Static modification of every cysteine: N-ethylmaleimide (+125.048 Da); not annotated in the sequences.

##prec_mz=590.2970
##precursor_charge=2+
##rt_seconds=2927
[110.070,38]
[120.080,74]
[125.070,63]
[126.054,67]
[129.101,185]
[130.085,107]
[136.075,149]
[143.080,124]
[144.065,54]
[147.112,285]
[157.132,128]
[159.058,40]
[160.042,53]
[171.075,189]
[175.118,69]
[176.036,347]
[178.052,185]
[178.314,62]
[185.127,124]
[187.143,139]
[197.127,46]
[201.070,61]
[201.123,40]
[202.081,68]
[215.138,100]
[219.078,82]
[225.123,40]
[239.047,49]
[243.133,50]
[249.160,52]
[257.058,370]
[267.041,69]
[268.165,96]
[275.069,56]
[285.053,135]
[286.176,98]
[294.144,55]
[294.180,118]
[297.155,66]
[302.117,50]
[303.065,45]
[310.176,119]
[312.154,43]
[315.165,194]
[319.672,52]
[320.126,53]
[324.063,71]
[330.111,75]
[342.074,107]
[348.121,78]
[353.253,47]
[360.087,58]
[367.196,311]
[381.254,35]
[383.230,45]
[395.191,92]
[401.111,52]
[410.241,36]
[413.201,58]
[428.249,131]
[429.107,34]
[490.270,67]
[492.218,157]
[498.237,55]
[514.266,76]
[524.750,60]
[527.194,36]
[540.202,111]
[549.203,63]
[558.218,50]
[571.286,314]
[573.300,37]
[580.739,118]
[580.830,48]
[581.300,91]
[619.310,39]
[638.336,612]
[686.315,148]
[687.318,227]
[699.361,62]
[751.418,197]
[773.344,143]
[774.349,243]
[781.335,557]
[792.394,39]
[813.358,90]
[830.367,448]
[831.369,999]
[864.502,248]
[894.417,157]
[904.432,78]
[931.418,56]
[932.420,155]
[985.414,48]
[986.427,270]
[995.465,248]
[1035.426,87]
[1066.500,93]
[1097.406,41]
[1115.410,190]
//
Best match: LATLGEDADFK
Match probability: 99%
Alternative assignments: -
Chemical formula: C52H82N12O19; Theoretical neutral mass: 1178.5819 Da; Mass error: -2.1 ppm; Matched intensity: 19%; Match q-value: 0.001; Neutral mass: 1178.579 Da
Matched peaks:
| m/z | ion |
|---|---|
| 147.112 | y1 +K |
| 294.180 | y2 +F |
| 781.335 | y7 |
| 894.417 | y8 +L |
| 995.465 | y9 +T |
| 498.237 | y9++ |
| 1066.500 | y10 +A |
| 185.127 | b2 +LA |
| 286.176 | b3 +T |
| 129.101 | y1-H2O |
| 130.085 | y1-NH3 |
| 524.750 | y10-H2O++ |
| 268.165 | b3-H2O |
| 381.254 | b4-H2O |
| 157.132 | a2 |
| 120.080 | Imm-F |

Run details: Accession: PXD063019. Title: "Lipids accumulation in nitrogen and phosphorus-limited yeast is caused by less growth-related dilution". Species listed for the study: Yarrowia lipolytica and Rhodotorula toruloides. Conditions of this sample: strain: IFO0880; material: cells; method: label-free data-dependent acquisition, Orbitrap Fusion Lumos. Proteins were digested with trypsin. Peptides were fragmented with HCD.